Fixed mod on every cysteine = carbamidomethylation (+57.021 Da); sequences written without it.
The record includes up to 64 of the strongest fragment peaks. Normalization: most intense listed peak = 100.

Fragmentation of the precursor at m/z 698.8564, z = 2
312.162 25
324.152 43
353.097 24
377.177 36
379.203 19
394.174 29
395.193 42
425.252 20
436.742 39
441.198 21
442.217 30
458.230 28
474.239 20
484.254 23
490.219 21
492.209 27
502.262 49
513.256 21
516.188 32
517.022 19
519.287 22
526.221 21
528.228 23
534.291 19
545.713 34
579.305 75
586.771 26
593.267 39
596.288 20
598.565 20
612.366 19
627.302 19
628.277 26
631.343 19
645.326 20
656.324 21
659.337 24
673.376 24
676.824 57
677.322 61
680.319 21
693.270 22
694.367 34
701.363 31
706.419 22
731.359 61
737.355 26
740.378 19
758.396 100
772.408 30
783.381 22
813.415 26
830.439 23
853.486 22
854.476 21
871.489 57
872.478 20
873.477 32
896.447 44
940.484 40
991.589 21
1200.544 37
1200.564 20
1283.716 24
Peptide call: LSTAQSAVLMATGF (0.85)
PTMs: none
Calculated mass: 1395.7068 Da
Mass error: -6.1 ppm
Measured neutral mass: 1395.698 Da
Specificity: one end was not made by the enzyme
Marked peaks: 324.152 (y3); 377.177 (y4-H2O); 395.193 (y4); 659.337 (b7); 758.396 (b8); 853.486 (b9-H2O); 854.476 (b9-NH3); 871.489 (b9); 896.447 (y9)

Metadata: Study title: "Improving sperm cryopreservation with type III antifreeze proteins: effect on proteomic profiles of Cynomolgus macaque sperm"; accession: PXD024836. Conditions of this sample: organism: Macaca fascicularis; material: sperm. The protein sample was treated with trypsin for digestion. Instrument of acquisition: timsTOF Pro.